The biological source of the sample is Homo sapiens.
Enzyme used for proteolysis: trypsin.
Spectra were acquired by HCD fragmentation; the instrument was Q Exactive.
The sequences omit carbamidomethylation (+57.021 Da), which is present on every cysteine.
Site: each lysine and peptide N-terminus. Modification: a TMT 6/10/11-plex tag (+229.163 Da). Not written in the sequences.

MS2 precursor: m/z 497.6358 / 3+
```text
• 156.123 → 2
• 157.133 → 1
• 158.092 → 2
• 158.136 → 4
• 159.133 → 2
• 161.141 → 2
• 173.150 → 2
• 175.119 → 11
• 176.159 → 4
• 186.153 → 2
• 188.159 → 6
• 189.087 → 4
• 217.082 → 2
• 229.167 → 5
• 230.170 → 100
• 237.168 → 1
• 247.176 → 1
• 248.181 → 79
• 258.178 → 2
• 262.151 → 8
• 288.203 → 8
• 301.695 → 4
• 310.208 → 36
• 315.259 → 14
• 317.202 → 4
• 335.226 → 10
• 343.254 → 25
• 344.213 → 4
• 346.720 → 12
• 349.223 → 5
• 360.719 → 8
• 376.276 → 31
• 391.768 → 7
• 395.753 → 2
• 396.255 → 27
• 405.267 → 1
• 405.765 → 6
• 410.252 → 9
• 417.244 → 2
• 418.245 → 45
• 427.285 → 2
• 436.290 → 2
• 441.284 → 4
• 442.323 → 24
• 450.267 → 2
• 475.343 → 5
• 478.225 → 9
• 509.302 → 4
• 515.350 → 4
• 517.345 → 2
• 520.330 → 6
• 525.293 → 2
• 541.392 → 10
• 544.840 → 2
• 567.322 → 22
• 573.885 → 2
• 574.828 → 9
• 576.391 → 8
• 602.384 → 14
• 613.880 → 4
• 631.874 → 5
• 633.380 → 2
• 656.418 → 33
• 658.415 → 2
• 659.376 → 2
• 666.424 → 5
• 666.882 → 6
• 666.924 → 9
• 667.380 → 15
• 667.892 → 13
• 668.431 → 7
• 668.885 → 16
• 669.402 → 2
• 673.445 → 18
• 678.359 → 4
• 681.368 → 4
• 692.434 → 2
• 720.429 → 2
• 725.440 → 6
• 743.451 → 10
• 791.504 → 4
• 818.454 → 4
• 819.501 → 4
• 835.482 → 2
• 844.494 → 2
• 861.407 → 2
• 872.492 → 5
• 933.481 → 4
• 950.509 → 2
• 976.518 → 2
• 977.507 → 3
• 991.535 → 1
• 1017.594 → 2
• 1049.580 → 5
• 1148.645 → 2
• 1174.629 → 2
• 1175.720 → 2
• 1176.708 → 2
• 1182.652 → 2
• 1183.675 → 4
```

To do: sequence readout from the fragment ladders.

Neutral precursor mass: 1489.886 Da, from m/z 497.6358 at charge 3+.

Take water plus a proton (19.018) as the start and read the y series from the C-terminus:
y1 376.276: +357.258 = K(+229.16)
y(n) 835.482: +459.206 = an unread stretch
y(n) 950.509: +115.027 = D
y(n) 1049.580: +99.071 = V
y(n) 1148.645: +99.065 = V
Between the last y ion and the whole peptide (MH+): 342.25 = L/I with the terminal +229.16

The b ions, taken from the N-terminus, build up from a proton (1.007):
b1 343.254: +342.247 = L/I with the terminal +229.16
b2 442.323: +99.069 = V
b3 541.392: +99.069 = V
b4 656.418: +115.026 = D
b5 743.451: +87.033 = S
b6 872.492: +129.041 = E
Remainder from the last b ion to MH+ minus water: 600.39 = an unread stretch

Across the two ladders, b 872.492 to the complement of y 376.276: 243.13 = possibly R + S

Partial sequence: LVVDSE[243.13]K. L stands for leucine or isoleucine, which have the same mass.

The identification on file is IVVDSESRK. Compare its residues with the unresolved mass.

243.13 Da is SR, whose residues add up to 243.133.
The whole peptide comes to 1489.887 Da, against 1489.886 measured.

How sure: 0.99
Peak annotations: 376.276 [y1 +K], 310.208 [y3++ +SR], 835.482 [y5 +SE], 418.245 [y5++], 950.509 [y6 +D], 1049.580 [y7 +V], 525.293 [y7++], 1148.645 [y8 +V], 574.828 [y8++], 343.254 [b1 +I], 442.323 [b2 +V], 541.392 [b3 +V], 656.418 [b4 +D], 743.451 [b5 +S], 872.492 [b6 +E], 515.350 [y2-NH3], 258.178 [y2-NH3++], 602.384 [y3-NH3], 301.695 [y3-NH3++], 818.454 [y5-NH3], 933.481 [y6-NH3], 725.440 [b5-H2O], 315.259 [a1], 844.494 [a6], 230.170 [cleaved tag]